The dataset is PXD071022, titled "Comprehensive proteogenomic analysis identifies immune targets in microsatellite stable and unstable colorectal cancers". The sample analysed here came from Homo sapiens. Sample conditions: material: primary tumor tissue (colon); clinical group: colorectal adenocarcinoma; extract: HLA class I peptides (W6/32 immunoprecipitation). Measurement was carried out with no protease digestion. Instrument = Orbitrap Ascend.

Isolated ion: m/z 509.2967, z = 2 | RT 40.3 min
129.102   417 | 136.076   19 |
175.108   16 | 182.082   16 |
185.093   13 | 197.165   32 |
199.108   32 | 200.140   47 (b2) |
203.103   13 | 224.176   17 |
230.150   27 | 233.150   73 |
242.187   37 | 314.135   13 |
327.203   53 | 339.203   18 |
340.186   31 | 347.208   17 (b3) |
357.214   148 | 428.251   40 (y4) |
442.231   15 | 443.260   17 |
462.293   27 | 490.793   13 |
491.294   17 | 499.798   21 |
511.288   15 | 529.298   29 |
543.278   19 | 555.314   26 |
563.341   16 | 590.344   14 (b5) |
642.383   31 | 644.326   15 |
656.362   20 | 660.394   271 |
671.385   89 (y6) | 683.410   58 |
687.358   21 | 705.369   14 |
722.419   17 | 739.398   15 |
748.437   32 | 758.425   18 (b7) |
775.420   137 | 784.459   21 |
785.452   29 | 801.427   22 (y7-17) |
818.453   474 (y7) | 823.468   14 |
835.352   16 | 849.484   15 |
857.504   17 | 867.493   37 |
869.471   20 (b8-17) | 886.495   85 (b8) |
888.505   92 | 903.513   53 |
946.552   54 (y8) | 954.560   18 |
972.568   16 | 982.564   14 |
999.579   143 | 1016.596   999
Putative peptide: AKFSRPAQL - almost certain
Mods: none
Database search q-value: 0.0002
Protein: Ubiquitin-like modifier-activating enzyme 1 (UBA1, P22314)
Measured neutral mass: 1016.579 Da
Probably mixed in: KLDPTKTTL, 2+, precursor 508.80. Ions: y2 233.150, b2 242.187, b3 357.214, y4 462.293, b5 555.314, y5 563.341, y6 660.394, b6 683.410, y7 775.420, b7 784.459, y8 888.505